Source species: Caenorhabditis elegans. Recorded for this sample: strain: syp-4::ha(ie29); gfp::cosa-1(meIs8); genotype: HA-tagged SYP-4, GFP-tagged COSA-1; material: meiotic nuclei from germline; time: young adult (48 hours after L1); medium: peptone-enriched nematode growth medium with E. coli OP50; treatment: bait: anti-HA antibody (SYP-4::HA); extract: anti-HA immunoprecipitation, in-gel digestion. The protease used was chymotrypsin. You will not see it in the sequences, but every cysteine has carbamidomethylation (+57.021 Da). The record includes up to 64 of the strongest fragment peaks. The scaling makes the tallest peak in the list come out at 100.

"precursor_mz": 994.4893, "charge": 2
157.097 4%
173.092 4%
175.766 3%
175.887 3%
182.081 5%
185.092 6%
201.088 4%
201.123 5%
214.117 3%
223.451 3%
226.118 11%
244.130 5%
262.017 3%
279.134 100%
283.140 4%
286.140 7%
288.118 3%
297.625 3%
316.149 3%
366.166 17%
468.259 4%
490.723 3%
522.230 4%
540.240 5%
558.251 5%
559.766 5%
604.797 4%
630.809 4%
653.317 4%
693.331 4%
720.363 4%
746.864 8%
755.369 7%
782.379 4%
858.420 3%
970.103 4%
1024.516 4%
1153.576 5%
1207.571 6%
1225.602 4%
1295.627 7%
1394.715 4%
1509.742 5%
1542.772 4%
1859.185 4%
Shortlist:
#1 EADKNKNGPQAAAVDLSPY (99%)
PTMs: none | Share of listed intensity explained: 76% | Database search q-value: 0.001 | Protein's organism: Caenorhabditis elegans | Measured neutral mass: 1986.964 Da
Assigned peaks:
| m/z | ion |
|---|---|
| 157.097 | internal-SP-CO |
| 173.092 | a2 |
| 182.081 | y1 |
| 185.092 | internal-SP |
| 201.088 | b2 |
| 201.123 | internal-LS |
| 214.117 | internal-AAA |
| 226.118 | internal-PQ |
| 244.130 | internal-DK |
| 279.134 | y2 |
| 283.140 | internal-GPQ |
| 286.140 | internal-AVD |
| 288.118 | a3 |
| 316.149 | internal-DLS |
| 366.166 | y3 |
| 540.240 | b5-H2O |
| 558.251 | b5 |
| 746.864 | b15-NH3^2+ |
| 755.369 | b15^2+ |
| 782.379 | b7-H2O |
| 1153.576 | b11 |
| 1207.571 | b12-NH3 |
| 1295.627 | b13 |
| 1394.715 | b14 |
| 1509.742 | b15 |